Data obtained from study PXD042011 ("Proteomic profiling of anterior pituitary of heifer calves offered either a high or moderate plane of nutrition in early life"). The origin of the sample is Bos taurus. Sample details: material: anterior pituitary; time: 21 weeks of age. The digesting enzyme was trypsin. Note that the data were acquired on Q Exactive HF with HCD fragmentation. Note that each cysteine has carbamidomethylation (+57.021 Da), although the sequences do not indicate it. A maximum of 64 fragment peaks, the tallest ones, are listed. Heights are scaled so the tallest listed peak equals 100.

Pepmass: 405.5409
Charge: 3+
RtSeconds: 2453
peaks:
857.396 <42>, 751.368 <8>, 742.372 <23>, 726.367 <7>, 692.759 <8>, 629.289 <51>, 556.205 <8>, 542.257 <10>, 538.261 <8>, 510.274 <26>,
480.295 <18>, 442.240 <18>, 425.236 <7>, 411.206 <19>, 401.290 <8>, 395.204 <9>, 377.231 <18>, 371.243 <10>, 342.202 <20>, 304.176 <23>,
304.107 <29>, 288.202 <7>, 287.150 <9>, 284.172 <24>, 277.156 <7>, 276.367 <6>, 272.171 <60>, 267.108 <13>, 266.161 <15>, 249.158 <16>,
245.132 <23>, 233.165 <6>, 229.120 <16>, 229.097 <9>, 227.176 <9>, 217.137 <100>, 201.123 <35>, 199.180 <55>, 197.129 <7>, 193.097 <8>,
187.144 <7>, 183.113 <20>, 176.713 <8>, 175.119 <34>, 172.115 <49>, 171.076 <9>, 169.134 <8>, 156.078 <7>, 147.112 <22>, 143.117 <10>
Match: MLLDLSEEHK [0.99]
PTMs: none; Formula: C52H87N13O18S; Theoretical neutral mass: 1213.6013 Da; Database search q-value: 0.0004; Protein's organism: Bos taurus; Neutral mass: 1213.601 Da
Fragment ions: y1 = 147.11, y2 = 284.17, y4 = 542.26, y5 = 629.29, y6 = 742.37, y7 = 857.40, b2 = 245.13, y2-H2O = 266.16, y3-H2O = 395.20, a2 = 217.14, internal LLD = 342.20